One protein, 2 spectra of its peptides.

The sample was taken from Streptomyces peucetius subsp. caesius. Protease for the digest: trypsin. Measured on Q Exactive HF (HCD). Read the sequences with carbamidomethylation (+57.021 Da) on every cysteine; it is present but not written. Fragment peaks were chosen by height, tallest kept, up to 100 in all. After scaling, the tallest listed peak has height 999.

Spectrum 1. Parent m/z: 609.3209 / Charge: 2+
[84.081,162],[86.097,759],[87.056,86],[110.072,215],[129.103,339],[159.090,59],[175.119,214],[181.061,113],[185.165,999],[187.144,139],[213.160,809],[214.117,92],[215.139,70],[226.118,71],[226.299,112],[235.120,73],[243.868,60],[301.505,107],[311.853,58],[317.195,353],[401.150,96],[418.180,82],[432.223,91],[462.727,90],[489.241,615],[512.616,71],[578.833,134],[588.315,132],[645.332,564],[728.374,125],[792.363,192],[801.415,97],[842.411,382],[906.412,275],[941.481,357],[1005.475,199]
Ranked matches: {"IVVNM(+15.99)GVGDAAR": "99%"}
Peak annotations:
175.12: y1
317.20: y3
432.22: y4
489.24: y5
588.32: y6
645.33: y7
792.36: y8
906.41: y9
1005.48: y10
213.16: b2
728.37: y8-CH4SO
842.41: y9-CH4SO
941.48: y10-CH4SO
185.17: a2
214.12: internal VN
86.10: imm(L/I)
87.06: imm(N)

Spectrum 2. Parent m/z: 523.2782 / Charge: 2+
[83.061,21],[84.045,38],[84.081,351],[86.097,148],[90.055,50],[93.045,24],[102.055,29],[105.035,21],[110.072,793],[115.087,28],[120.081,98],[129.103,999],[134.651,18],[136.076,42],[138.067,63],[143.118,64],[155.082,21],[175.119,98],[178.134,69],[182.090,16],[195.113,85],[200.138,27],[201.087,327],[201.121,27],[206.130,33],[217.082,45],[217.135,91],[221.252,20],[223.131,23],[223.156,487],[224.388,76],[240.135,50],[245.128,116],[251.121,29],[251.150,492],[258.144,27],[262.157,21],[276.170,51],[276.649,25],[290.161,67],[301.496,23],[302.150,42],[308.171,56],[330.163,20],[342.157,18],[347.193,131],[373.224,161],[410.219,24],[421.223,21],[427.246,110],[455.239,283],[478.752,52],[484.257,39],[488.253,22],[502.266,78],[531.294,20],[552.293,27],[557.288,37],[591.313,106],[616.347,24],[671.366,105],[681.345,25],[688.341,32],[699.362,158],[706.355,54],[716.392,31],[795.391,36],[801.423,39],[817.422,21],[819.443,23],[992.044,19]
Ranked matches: {"HLGFPFKEA": "99%"}
Peak annotations:
90.06: y1
347.19: y3
591.31: y5
251.15: b2
308.17: b3
455.24: b4
552.29: b5
276.65: b5++
699.36: b6
478.75: b8++
201.09: y2-H2O
330.16: y3-NH3
290.16: b3-H2O
681.35: b6-H2O
223.16: a2
427.25: a4
671.37: a6
217.14: internal FP-CO
240.14: internal KE-H2O
245.13: internal FP
258.14: internal KE
276.17: internal FK
302.15: internal GFP
373.22: internal PFK
502.27: internal PFKE
84.05: imm(E-H2O)
84.08: imm(K-NH3)
86.10: imm(L/I)
102.06: imm(E)
110.07: imm(H)
120.08: imm(F)

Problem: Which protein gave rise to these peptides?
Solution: Large ribosomal subunit protein uL5 (rplE, A0ABY6IA52).

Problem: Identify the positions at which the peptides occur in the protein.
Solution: IVVNMGVGDAAR (39-50), HLGFPFKEA (177-185).

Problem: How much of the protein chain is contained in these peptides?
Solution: Sequence coverage is 11% (21 of 185 residues).